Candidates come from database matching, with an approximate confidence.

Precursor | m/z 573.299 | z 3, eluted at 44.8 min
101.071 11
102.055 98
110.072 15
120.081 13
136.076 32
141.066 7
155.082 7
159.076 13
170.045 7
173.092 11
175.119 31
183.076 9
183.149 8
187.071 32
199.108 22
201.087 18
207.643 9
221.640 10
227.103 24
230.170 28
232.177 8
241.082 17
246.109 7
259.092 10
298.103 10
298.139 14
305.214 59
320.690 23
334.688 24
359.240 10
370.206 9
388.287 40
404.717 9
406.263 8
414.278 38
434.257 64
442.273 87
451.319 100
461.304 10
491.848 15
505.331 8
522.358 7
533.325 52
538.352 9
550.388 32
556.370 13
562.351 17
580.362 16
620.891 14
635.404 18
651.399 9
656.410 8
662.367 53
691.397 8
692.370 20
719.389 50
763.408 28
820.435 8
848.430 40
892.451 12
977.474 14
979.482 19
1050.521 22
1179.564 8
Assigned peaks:
mz,ion
102.055,imm E
110.072,imm H
120.081,imm F
175.119,y_1+
221.640,b_1++
298.139,int. PEA
305.214,whole tag
334.688,b_3++
359.240,y_3+
370.206,b_4++
404.717,b_5-H2O++
414.278,a_1+
442.273,b_1+
692.370,y_6+
763.408,y_7+
892.451,y_8+
979.482,y_9+
1050.521,y_10+
1179.564,y_11+
Likeliest peptide: [TMTpro]-HPEASEAGFEALR
Match probability: 0.99
Formula: C69[13C]7H117N19[15N]2O24
Intensity explained: 36%
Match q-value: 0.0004
Observed mass: 1716.875 Da
Order not shown by the fragments: G8-E10, A11-L12
Likely also present: [TMTpro]-EVEGEEAEEK[TMTpro]VK[TMTpro]/4 at m/z 572.83, with y_1+ 451.319, b_2+ 533.325, y_2+ 550.388, b_3+ 662.367, b_4+ 719.389, b_5+ 848.430, b_6+ 977.474

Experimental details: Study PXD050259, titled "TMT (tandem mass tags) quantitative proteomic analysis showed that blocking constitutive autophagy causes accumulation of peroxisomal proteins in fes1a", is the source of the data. Origin (species): Arabidopsis thaliana. Sample details: material: seedlings; medium: MS solid medium. Cleaved with trypsin. The peptide ions were fragmented by HCD; the mass spectrometer was Q Exactive HF.